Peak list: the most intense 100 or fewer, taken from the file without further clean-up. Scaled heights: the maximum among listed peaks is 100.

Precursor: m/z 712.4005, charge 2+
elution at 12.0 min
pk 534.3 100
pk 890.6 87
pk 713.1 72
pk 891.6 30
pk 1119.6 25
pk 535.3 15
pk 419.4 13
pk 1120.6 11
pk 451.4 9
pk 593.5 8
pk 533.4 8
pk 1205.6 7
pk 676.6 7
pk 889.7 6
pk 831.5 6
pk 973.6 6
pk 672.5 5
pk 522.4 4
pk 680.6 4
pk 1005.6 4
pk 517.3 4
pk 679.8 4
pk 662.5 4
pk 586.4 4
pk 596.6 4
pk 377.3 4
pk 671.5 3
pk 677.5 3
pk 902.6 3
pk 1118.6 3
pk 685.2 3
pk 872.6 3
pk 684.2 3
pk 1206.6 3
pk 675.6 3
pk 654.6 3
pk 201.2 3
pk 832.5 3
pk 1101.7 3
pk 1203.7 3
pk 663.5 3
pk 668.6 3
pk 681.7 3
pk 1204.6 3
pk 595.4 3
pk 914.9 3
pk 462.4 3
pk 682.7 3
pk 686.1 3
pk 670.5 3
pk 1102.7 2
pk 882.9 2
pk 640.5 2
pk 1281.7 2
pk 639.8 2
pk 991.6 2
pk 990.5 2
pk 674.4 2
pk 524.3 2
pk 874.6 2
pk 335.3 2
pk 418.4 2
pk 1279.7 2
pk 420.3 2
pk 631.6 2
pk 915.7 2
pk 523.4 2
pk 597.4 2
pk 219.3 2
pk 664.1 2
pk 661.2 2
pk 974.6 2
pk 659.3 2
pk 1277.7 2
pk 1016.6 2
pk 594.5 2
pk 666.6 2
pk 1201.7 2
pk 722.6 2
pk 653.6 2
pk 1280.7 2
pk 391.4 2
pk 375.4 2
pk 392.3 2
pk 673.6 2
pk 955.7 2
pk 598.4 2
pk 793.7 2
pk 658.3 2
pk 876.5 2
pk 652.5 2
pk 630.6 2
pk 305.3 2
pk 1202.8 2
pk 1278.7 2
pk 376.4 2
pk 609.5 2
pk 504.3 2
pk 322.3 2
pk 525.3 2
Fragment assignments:
m/z 451.4: y1
m/z 522.4: y2
m/z 593.5: y3
m/z 890.6: y6
m/z 1005.6: y7
m/z 419.4: b1
m/z 534.3: b2
m/z 831.5: b5
m/z 902.6: b6
m/z 973.6: b7
m/z 872.6: y6-H2O
m/z 517.3: b2-NH3
m/z 674.4: a4
m/z 874.6: a6
m/z 420.3: b1 13C
m/z 535.3: b2 13C
m/z 594.5: y3 13C
m/z 832.5: b5 13C
m/z 891.6: y6 13C
m/z 974.6: b7 13C
Possible sequences:
1. [iTRAQ8plex]-NDPAEAAK[iTRAQ8plex] | secure
Molecular formula: C47[13C]14H102N16[15N]2O20 | Bond coverage: 5 of 7 | Observed mass: 1422.786 Da | Stretches of unproven order: P3-E5

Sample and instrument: The sample was obtained from Rattus rattus. The sample: material: INS-1E insulinoma cells; strain: INS-1E. Proteins were subjected to digestion with trypsin. Spectra from LTQ Orbitrap Velos, fragmentation method CID. Fragment masses are of low resolution, good to about 0.5 m/z.